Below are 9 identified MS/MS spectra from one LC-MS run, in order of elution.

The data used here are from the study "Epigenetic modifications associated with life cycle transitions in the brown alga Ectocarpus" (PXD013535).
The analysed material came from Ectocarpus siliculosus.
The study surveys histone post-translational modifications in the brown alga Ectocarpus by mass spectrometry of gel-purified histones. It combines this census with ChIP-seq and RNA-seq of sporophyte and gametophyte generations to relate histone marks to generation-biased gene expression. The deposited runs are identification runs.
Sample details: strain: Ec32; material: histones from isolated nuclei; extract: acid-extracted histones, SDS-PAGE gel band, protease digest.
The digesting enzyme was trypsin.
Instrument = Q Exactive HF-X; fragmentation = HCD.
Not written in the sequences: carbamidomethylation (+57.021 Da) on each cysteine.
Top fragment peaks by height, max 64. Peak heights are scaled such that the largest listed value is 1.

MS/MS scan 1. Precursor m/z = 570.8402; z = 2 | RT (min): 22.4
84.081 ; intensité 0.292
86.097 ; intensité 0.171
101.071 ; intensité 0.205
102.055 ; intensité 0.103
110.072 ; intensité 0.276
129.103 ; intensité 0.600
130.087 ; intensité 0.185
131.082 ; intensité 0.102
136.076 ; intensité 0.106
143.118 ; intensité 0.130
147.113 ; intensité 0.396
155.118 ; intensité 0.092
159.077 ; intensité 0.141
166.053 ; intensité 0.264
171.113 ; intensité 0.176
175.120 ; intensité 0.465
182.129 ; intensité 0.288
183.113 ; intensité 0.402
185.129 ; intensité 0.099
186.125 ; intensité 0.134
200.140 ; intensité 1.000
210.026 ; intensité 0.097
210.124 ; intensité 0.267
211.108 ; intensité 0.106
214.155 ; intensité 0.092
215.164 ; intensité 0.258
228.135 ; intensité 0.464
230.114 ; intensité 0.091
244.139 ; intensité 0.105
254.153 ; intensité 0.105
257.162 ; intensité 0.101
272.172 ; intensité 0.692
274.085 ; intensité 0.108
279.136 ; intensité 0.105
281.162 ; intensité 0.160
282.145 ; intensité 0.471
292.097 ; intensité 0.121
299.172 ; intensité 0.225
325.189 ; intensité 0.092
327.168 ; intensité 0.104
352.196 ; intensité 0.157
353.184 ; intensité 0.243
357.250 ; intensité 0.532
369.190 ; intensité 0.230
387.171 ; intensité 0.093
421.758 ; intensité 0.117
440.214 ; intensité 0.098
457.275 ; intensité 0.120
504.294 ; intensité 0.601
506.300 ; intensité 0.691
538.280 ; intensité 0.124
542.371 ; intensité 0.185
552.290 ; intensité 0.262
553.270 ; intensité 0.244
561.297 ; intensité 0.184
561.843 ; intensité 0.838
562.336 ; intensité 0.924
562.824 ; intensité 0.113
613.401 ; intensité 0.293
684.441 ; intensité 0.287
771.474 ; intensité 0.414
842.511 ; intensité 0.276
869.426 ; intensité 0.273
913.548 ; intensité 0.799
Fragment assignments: 147.11 is y1 | 357.25 is y3 | 542.37 is y5 | 613.40 is y6 | 684.44 is y7 | 771.47 is y8 | 842.51 is y9 | 421.76 is y9++ | 913.55 is y10 | 457.28 is y10++ | 228.14 is b2 | 299.17 is b3 | 129.10 is y1-H2O | 130.09 is y1-NH3 | 210.12 is b2-H2O | 211.11 is b2-NH3 | 281.16 is b3-H2O | 282.15 is b3-NH3 | 352.20 is b4-H2O | 353.18 is b4-NH3 | 440.21 is b5-NH3 | 101.07 is a1 | 200.14 is a2 | 131.08 is internal AS-CO | 143.12 is internal VA-CO | 159.08 is internal AS | 171.11 is internal VA | 186.13 is internal GK | 230.11 is internal AAS | 257.16 is internal AGK | 84.08 is K-NH3 immonium | 86.10 is L/I immonium
Proposed sequence: QVAASAAGKPLK, very high, 99%

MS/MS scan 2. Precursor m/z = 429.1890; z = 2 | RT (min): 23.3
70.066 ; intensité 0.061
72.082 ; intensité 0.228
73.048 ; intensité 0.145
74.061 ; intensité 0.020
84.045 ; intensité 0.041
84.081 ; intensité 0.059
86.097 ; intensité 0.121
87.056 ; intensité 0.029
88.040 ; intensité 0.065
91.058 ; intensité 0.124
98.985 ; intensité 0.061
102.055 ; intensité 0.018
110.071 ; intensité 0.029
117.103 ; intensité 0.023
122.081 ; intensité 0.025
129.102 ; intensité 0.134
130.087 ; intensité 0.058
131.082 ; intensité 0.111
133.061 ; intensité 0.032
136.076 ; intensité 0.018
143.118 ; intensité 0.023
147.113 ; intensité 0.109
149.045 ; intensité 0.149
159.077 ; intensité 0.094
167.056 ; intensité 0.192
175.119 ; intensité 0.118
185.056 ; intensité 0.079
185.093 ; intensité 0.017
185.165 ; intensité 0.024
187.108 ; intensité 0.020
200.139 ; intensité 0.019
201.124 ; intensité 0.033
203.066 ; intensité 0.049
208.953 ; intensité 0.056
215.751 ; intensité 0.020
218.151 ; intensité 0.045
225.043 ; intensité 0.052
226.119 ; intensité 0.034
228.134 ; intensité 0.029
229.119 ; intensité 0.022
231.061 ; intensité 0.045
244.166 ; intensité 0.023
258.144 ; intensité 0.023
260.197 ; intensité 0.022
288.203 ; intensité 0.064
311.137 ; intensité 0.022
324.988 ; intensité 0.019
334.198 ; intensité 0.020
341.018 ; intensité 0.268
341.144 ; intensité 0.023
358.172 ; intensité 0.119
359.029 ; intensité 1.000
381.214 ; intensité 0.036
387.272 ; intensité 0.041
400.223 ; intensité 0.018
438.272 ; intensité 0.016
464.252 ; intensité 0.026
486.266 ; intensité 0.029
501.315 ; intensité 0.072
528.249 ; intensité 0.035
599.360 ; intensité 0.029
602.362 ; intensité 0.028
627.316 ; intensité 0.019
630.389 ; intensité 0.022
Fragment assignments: 147.11 is y1 | 218.15 is y2 | 381.21 is y3 | 528.25 is y4 | 627.32 is y5 | 231.06 is b2 | 129.10 is y1-H2O | 130.09 is y1-NH3 | 200.14 is y2-H2O | 201.12 is y2-NH3 | 464.25 is y4-CH4SO | 88.04 is a1 | 203.07 is a2 | 72.08 is V immonium | 84.08 is K-NH3 immonium | 136.08 is Y immonium
Proposed sequence: DDVM[+15.9949]YAK, very high, 99%

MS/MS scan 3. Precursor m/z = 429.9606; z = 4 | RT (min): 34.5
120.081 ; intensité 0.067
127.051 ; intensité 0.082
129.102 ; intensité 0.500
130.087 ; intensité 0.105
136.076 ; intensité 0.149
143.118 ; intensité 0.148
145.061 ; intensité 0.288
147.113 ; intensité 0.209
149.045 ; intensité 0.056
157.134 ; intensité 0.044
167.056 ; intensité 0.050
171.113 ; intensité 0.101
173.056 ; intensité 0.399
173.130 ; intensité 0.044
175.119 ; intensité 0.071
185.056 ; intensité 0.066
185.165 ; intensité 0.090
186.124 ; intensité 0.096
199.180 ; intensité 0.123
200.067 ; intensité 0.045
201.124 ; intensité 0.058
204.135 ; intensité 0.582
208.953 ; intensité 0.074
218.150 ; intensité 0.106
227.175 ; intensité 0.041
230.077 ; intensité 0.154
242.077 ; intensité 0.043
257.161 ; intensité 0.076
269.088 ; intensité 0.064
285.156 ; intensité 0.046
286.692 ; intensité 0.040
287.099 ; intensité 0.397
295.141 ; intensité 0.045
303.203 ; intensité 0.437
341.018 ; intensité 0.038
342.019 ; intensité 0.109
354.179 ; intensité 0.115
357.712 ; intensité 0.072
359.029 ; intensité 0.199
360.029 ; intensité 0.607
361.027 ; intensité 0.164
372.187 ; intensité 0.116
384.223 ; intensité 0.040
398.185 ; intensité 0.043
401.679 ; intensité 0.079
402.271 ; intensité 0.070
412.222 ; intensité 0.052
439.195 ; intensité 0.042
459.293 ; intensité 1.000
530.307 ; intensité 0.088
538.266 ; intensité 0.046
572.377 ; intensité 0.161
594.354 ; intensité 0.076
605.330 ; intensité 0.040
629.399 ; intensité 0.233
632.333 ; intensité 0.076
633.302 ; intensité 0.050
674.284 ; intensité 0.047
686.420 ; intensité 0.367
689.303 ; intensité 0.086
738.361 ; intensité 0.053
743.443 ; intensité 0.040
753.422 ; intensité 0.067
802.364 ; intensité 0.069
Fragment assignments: 147.11 is y1 | 218.15 is y2 | 674.28 is y6 | 401.68 is y8++ | 398.19 is b3 | 689.30 is b6 | 129.10 is y1-H2O | 130.09 is y1-NH3 | 201.12 is y2-NH3 | 136.08 is Y immonium
Proposed sequence: LM[+15.9949]HYAGLLGAGM[+15.9949]HDAK, high, 90%
Likely also present: DGGGIGVVGK/2 at m/z 429.74, with 173.06 is b2 | 204.14 is y2 | 230.08 is b3 | 287.10 is b4 | 303.20 is y3 | 402.27 is y4 | 459.29 is y5 | 572.38 is y6 | 629.40 is y7 | 686.42 is y8 | 743.44 is y9

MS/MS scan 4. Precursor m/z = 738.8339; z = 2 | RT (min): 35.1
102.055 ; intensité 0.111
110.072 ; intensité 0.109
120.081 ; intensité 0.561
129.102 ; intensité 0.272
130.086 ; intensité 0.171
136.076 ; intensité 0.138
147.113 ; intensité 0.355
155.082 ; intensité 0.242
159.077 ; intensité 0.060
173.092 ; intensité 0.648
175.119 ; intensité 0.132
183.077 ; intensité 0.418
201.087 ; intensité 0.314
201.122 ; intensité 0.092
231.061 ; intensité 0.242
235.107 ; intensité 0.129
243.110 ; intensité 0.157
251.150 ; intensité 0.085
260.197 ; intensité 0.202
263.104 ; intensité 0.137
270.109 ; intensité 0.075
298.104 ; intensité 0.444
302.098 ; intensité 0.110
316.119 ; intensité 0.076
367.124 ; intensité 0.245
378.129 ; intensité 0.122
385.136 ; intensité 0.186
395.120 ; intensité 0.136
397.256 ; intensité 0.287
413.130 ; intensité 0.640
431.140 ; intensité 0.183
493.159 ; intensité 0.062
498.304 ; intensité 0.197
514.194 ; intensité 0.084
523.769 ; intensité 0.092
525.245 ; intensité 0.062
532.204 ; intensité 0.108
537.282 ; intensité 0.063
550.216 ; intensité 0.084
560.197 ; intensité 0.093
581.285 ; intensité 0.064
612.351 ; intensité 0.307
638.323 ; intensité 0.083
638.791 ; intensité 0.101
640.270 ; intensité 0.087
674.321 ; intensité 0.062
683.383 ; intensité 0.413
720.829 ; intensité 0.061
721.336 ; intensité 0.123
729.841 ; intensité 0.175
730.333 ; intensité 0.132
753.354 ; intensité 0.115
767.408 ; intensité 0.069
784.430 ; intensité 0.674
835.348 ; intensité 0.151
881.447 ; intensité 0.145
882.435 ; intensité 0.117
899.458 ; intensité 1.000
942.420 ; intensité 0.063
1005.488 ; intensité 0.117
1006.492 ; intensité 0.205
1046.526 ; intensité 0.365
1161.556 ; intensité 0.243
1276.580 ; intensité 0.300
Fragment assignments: 147.11 is y1 | 260.20 is y2 | 397.26 is y3 | 498.30 is y4 | 612.35 is y5 | 683.38 is y6 | 784.43 is y7 | 899.46 is y8 | 1046.53 is y9 | 523.77 is y9++ | 1161.56 is y10 | 581.29 is y10++ | 1276.58 is y11 | 638.79 is y11++ | 201.09 is b2 | 431.14 is b4 | 129.10 is y1-H2O | 130.09 is y1-NH3 | 767.41 is y7-NH3 | 881.45 is y8-H2O | 882.44 is y8-NH3 | 183.08 is b2-H2O | 298.10 is b3-H2O | 413.13 is b4-H2O | 560.20 is b5-H2O | 102.06 is a1 | 173.09 is a2 | 231.06 is internal DD | 235.11 is internal DF-CO | 251.15 is internal HL | 263.10 is internal DF | 302.10 is internal ADD | 378.13 is internal DDF | 493.16 is internal DDFD | 110.07 is H immonium | 120.08 is F immonium
Proposed sequence: EADDFDTANTHLK, very high, 99%

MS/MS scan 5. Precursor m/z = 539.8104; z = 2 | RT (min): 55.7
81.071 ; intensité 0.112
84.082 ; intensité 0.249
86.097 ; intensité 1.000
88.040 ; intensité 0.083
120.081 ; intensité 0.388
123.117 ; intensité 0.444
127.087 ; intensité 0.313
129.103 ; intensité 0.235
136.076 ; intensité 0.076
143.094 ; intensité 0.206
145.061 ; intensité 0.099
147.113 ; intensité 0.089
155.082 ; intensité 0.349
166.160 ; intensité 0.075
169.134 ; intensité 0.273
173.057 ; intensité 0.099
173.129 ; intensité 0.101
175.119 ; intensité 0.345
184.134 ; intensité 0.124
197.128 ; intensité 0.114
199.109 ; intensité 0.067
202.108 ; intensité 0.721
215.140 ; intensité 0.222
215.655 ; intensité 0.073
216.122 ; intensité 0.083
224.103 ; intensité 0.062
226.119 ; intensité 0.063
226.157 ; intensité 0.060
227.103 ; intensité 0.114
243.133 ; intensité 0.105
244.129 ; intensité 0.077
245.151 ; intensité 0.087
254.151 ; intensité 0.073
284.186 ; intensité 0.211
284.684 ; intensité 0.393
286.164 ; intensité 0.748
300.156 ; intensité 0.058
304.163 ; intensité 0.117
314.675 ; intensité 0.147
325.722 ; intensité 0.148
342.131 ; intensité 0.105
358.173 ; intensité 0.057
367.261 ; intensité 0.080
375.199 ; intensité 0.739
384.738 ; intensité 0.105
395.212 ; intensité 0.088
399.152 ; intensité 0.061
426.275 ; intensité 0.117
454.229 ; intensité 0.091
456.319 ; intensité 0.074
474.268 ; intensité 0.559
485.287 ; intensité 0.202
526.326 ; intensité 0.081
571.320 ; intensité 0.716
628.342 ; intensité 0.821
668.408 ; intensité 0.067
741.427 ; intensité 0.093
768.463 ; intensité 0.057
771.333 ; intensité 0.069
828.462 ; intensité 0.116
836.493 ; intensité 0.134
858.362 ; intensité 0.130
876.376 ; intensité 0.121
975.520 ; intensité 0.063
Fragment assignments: 147.11 is y1 | 454.23 is y4 | 836.49 is y8 | 243.13 is b2 | 300.16 is b3 | 129.10 is y1-H2O | 474.27 is y9-H2O++ | 215.14 is a2 | 84.08 is K-NH3 immonium | 86.10 is L/I immonium | 136.08 is Y immonium
Proposed sequence: LEGVILGSYK, high, 90%
Likely also present: DGPEDKFSLGPVAER/3 at m/z 539.60, with 173.06 is b2 | 175.12 is y1 | 304.16 is y2 | 375.20 is y3 | 399.15 is b4 | 571.32 is y5 | 628.34 is y6 | 741.43 is y7 | 828.46 is y8 | 876.38 is b8 | 975.52 is y9

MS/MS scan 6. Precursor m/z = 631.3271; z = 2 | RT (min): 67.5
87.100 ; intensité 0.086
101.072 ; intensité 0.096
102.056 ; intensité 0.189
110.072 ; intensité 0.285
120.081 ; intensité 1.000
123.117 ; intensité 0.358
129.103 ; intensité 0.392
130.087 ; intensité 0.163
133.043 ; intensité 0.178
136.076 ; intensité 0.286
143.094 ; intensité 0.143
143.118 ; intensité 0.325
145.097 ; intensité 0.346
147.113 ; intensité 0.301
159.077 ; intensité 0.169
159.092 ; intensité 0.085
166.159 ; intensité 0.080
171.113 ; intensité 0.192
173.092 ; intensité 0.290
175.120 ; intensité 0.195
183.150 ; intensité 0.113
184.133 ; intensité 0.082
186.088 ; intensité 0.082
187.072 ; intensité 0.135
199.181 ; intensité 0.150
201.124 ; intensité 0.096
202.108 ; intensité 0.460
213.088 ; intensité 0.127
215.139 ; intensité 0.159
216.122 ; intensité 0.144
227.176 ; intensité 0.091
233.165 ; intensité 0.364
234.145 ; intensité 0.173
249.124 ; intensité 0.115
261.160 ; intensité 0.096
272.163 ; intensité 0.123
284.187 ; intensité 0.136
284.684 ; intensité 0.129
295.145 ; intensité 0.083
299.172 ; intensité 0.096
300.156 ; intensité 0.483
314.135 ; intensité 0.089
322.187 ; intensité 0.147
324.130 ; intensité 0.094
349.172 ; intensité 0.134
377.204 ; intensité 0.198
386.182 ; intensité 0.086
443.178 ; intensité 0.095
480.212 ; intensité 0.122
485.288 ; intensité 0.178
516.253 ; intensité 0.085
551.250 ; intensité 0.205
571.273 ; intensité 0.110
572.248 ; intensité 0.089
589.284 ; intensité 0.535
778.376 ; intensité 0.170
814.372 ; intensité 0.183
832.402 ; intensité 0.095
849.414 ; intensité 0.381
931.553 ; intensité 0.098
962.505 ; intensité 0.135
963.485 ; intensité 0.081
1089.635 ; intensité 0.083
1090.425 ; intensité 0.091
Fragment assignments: 147.11 is y1 | 234.15 is y2 | 349.17 is y3 | 480.21 is y4 | 551.25 is y5 | 778.38 is y7 | 849.41 is y8 | 962.51 is y9 | 187.07 is b2 | 300.16 is b3 | 129.10 is y1-H2O | 130.09 is y1-NH3 | 159.08 is a2 | 272.16 is a3 | 299.17 is internal LAN
Proposed sequence: ADLLANIAMDSK, very high, 99%

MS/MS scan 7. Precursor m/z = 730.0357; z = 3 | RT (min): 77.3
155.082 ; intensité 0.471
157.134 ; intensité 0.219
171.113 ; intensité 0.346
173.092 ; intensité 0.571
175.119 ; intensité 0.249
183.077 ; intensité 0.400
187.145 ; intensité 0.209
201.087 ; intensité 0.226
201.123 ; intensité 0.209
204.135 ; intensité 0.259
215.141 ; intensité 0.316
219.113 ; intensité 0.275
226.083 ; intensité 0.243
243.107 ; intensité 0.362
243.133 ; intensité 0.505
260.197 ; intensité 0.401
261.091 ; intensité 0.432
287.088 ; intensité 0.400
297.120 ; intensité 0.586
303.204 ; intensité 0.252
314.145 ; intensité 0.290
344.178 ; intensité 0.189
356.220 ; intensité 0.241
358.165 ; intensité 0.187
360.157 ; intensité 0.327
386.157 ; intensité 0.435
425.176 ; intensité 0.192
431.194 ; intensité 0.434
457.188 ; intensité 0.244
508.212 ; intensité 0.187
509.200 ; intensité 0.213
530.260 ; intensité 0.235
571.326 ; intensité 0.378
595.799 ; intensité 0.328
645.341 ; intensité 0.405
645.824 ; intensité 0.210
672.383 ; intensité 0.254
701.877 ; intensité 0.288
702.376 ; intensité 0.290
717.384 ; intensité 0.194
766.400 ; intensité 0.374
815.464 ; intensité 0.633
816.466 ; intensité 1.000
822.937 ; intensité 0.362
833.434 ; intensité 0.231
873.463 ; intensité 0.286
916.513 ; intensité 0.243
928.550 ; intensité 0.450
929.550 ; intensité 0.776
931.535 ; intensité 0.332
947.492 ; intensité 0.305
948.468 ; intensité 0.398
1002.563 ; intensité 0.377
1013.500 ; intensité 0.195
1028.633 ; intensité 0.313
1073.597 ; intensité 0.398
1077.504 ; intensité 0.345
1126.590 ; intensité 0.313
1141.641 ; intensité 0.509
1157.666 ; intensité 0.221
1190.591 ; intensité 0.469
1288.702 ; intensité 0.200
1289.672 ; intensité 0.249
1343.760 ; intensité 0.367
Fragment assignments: 260.20 is y2 | 204.14 is y3++ | 833.43 is y7 | 948.47 is y8 | 1077.50 is y9 | 1190.59 is y10 | 595.80 is y10++ | 1289.67 is y11 | 645.34 is y11++ | 701.88 is y12++ | 766.40 is y13++ | 822.94 is y14++ | 873.46 is y15++ | 201.09 is b2 | 1126.59 is y10-CH4SO | 183.08 is b2-H2O | 297.12 is b3-H2O | 425.18 is b4-H2O | 173.09 is a2 | 314.15 is internal ANQ | 356.22 is internal LEL | 702.38 is y12++ iso1
Proposed sequence: EANQTLELVLEDHM[+15.9949]AAFLK, very high, 99%

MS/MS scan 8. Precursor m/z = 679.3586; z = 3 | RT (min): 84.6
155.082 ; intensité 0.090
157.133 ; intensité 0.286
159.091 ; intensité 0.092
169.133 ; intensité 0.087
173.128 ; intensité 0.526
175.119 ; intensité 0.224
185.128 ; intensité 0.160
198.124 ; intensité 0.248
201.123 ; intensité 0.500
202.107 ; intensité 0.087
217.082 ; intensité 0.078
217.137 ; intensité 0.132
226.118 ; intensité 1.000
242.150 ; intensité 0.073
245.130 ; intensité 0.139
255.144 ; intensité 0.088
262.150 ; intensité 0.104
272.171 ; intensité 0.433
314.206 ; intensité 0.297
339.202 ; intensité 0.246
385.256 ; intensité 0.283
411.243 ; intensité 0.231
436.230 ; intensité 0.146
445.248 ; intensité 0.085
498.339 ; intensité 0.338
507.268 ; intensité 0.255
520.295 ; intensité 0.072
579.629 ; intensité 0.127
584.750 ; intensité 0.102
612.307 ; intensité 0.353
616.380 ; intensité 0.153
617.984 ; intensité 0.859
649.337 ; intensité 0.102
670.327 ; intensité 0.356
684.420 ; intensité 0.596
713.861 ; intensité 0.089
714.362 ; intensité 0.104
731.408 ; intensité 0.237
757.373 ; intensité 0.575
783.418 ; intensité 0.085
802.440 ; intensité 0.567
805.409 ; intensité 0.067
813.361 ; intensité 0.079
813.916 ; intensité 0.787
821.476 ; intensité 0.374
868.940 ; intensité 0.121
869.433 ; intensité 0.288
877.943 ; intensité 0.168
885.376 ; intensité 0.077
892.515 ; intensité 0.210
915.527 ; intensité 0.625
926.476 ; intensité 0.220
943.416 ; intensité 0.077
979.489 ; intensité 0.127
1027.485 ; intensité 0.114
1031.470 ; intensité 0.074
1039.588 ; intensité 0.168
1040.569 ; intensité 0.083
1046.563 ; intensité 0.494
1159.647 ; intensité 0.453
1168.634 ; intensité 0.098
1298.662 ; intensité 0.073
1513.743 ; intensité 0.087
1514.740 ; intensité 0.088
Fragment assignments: 175.12 is y1 | 272.17 is y2 | 385.26 is y3 | 498.34 is y4 | 684.42 is y5 | 821.48 is y6 | 411.24 is y6++ | 892.52 is y7 | 1039.59 is y8 | 520.30 is y8++ | 1168.63 is y9 | 649.34 is y10++ | 713.86 is y11++ | 1513.74 is y12 | 757.37 is y12++ | 813.92 is y13++ | 877.94 is y14++ | 926.48 is y15++ | 617.98 is y15+++ | 185.13 is b2 | 255.14 is y2-NH3 | 805.41 is y13-NH3++ | 868.94 is y14-H2O++ | 869.43 is y14-NH3++ | 157.13 is a2 | 198.12 is internal PQ-CO | 217.08 is internal SE | 226.12 is internal PQ | 242.15 is internal QL | 339.20 is internal PQL | 159.09 is W immonium | 714.36 is y11++ iso1 | 1514.74 is y12 iso1
Proposed sequence: LAPQLSEEEFAHWLLPR, very high, 99%
Likely also present: VTTAGPIDGSIDELYAFGGR/3 at m/z 680.34, with 201.12 is b2 | 436.23 is y4 | 507.27 is y5 | 670.33 is y6 | 783.42 is y7 | 1027.49 is y9

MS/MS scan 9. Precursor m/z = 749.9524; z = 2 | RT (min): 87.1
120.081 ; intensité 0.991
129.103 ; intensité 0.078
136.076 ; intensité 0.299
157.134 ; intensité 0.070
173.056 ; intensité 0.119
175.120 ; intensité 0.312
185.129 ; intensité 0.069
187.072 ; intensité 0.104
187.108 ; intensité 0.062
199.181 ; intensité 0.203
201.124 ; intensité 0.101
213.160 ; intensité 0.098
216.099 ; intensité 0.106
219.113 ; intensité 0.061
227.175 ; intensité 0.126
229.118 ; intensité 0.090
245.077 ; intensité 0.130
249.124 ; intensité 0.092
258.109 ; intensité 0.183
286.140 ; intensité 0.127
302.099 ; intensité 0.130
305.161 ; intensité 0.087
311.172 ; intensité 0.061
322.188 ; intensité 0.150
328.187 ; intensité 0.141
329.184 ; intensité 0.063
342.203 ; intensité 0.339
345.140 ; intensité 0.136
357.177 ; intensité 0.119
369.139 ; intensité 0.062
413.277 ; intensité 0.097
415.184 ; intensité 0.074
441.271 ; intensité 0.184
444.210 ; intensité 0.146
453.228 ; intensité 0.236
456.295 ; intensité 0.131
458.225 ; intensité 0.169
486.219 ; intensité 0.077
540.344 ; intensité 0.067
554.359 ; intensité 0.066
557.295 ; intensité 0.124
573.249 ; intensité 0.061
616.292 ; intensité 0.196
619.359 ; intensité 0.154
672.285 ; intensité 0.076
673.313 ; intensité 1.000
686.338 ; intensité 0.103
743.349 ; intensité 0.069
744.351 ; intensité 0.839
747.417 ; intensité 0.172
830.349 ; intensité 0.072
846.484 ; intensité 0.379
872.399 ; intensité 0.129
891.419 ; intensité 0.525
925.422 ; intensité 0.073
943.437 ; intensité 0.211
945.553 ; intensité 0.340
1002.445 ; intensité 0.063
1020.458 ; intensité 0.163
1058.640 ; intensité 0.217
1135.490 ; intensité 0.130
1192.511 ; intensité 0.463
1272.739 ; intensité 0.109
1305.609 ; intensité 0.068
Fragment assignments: 175.12 is y1 | 456.30 is y4 | 619.36 is y5 | 747.42 is y6 | 846.48 is y7 | 945.55 is y8 | 1058.64 is y9 | 1272.74 is y11 | 227.18 is b2 | 342.20 is b3 | 441.27 is b4 | 554.36 is b5 | 199.18 is a2 | 413.28 is a4 | 328.19 is internal LDV | 136.08 is Y immonium
Proposed sequence: LLDVLVVQYPALR, very high, 99%
Likely also present: ISQEVEGEALGDEFAGYMFR/3 at m/z 750.01, with 201.12 is b2 | 322.19 is y2 | 329.18 is b3 | 453.23 is y3 | 458.23 is b4 | 557.30 is b5 | 616.29 is y4 | 673.31 is y5 | 686.34 is b6 | 744.35 is y6 | 872.40 is b8 | 891.42 is y7 | 943.44 is b9 | 1020.46 is y8 | 1135.49 is y9 | 1192.51 is y10